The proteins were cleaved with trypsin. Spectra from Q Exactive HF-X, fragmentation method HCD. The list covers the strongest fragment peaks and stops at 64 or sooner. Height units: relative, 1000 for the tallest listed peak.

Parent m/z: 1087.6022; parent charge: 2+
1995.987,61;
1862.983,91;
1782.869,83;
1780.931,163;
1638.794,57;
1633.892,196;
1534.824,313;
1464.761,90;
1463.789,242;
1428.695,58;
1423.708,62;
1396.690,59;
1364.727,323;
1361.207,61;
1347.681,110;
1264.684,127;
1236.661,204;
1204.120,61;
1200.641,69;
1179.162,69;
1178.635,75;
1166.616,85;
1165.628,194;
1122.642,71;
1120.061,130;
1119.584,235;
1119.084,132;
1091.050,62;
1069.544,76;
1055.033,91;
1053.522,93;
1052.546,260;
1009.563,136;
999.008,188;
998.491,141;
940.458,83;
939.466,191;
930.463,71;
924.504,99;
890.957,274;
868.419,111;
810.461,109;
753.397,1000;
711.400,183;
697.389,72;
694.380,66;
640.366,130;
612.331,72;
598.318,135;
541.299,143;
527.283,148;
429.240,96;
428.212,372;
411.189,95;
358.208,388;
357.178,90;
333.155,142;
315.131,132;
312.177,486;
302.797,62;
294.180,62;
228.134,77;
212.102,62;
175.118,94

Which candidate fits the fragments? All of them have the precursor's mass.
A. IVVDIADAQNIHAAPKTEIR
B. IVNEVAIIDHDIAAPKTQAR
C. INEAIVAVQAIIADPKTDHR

C, i.e. INEAIVAVQAIIADPKTDHR. Series b and y, matched ions: 2 for A, 3 for B and 21 for C.

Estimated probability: 0.99
Peak assignments:
- 175.118: y1
- 312.177: y2
- 753.397: y6
- 868.419: y7
- 939.466: y8
- 1052.546: y9
- 1165.628: y10
- 1236.661: y11
- 1364.727: y12
- 1463.789: y13
- 1534.824: y14
- 1633.892: y15
- 228.134: b2
- 357.178: b3
- 428.212: b4
- 541.299: b5
- 640.366: b6
- 711.400: b7
- 810.461: b8
- 1009.563: b10
- 1122.642: b11
- 1347.681: y12-NH3
- 411.189: b4-NH3
- 694.380: b7-NH3
- 315.131: internal NEA
Likely interfering peptide: FGQAATM[Oxidation]EGIGAIGGTPPAFNRPAPGAEFAPNK/3 at m/z 1086.87, with b3 333.155, y3 358.208, y9 930.463, y20 1995.987